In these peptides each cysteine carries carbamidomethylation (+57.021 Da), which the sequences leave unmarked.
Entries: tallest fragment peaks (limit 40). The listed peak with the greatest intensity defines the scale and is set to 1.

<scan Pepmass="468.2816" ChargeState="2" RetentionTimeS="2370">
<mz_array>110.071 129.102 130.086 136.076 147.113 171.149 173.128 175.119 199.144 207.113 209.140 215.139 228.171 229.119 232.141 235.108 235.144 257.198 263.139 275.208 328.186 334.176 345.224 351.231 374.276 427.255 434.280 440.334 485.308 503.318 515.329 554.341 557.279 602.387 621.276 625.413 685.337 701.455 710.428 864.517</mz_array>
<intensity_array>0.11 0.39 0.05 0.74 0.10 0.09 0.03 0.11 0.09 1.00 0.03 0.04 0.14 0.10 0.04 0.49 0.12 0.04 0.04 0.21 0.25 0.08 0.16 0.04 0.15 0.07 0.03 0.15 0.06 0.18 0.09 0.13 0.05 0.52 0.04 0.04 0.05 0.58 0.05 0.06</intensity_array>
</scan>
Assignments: y1 +K = 147.11 | y2 +K = 275.21 | y3 +V = 374.28 | y4 +E = 503.32 | y5 +V = 602.39 | y6 +V = 701.46 | y6^2 = 351.23 | y7 +Y = 864.52 | b2 +AY = 235.11 | b3 +V = 334.18 | y1-H2O = 129.10 | y1-NH3 = 130.09 | y2-H2O = 257.20 | y4-H2O = 485.31 | a2 = 207.11 | int VV-CO = 171.15 | int VV = 199.14 | int VK = 228.17 | int VE = 229.12 | int YV-CO = 235.14 | int YV = 263.14 | int VVE = 328.19 | int VVEV = 427.26 | Y immonium = 136.08
Best candidate: AYVVEVKK
Confidence: very strong, 99%
Elemental formula: C44H74N10O12
Monoisotopic mass: 934.5488 Da
Precursor mass error: -0.1 ppm
Share of listed intensity explained: 83%
Bond coverage: 7 of 7
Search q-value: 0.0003
Protein: Transcription termination/antitermination protein NusA (nusA, A0A857DFZ6)
Protein's organism: Dehalobacter restrictus
Precursor neutral mass: 934.549 Da
Residues the ladder does not order: none

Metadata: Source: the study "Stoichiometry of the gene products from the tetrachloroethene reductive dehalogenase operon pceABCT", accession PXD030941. Sampled organism(s): Dehalobacter restrictus. Enzyme: trypsin. Instrument used: Orbitrap Exploris 480. Fragmentation used: HCD.